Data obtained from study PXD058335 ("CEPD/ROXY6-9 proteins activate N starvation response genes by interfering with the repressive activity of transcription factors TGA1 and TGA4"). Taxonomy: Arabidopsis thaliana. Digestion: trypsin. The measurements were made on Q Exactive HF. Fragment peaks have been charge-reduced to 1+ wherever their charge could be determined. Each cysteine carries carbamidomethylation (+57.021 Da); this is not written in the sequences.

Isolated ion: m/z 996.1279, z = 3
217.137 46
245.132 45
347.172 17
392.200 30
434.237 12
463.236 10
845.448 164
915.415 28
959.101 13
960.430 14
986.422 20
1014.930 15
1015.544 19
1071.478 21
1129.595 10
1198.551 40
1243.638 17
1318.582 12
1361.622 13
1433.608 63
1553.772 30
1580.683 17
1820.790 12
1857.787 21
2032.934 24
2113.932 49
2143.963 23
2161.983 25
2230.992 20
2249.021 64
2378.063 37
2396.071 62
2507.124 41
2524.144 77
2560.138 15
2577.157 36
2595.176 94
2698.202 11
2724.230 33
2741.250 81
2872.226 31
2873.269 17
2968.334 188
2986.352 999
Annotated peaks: nothing assigned
Proposed sequence: unassigned
Measured neutral mass: 2985.362 Da